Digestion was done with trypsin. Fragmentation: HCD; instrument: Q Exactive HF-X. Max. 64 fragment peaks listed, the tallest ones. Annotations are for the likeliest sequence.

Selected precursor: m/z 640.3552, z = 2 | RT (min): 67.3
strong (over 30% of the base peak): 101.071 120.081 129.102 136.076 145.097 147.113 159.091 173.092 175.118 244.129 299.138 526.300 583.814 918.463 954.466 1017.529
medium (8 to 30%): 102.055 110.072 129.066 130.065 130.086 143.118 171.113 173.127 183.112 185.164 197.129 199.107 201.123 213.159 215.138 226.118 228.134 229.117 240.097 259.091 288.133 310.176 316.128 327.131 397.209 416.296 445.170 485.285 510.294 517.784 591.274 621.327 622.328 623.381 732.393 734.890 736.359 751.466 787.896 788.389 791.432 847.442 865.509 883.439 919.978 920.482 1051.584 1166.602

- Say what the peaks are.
  - 129.102: y1-18
- 136.076: imm. Y
- 159.091: imm. W
- 147.113: y1
- 526.300: y8^2+
- 583.814: y9^2+
- 130.086: y1-17
- 201.123: a2
- 229.117: b2
- 397.209: y3
- 865.509: y7
- 310.176: y2
- 510.294: y4
- 623.381: y5
- 751.466: y6
- 1051.584: y8
- 1166.602: y9
- 517.784: y8-17^2+

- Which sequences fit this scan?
  IDWNKILSYK (0.99)